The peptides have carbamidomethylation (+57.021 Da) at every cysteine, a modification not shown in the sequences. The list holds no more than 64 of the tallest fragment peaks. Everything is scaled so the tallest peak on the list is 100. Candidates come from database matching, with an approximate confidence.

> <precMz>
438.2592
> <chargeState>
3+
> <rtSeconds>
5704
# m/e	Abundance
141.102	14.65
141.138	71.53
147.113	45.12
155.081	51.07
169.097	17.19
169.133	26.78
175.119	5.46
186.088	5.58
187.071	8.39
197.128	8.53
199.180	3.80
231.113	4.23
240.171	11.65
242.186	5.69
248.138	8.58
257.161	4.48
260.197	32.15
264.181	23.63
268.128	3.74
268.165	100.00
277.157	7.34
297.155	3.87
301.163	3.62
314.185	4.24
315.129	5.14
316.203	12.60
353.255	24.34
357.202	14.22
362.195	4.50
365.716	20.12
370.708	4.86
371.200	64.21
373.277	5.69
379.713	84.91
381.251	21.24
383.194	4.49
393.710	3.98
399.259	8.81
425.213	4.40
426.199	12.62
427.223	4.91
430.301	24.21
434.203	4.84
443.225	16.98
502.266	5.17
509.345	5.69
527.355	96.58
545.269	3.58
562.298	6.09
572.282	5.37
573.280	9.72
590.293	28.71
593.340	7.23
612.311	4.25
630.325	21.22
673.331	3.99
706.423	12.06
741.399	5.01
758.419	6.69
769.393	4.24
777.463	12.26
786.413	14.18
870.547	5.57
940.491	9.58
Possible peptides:
  KGAGEFT(-h2o)LPGLLK | highly likely, 85%
Mods: dehydration on T7
Chemical formula: C62H101N15O16
Error: +0.5 ppm
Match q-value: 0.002
Source protein: Histone-like DNA-binding protein (Rmet_4742, Q1LE22)
Residues: 171-183
Organism: Cupriavidus metallidurans
Observed mass: 1311.756 Da
Order taken from the database: K1-A3
Matched peaks: y1 147.113; b2-NH3 169.097; internal GAG 186.088; y2-H2O 242.186; b3 257.161; y2 260.197; y5 2+ 264.181; internal LPG 268.165; b4-NH3 297.155; b4 314.185; internal GAGE 315.129; y3 373.277; internal LPGL 381.251; b8 2+ 393.710; b5-H2O 425.213; b5-NH3 426.199; y4 430.301; b5 443.225; y5 527.355; a6 562.298; b6-H2O 572.282; b6 590.293; b7 673.331; a8 758.419; b8-NH3 769.393; b8 786.413; y8 870.547; b10 940.491

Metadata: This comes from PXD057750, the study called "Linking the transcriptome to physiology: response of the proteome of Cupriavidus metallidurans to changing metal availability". Sample: Cupriavidus metallidurans CH34. Proteins were cut into peptides with trypsin. The mass spectrometer used was Orbitrap Exploris 480, with HCD as the fragmentation method.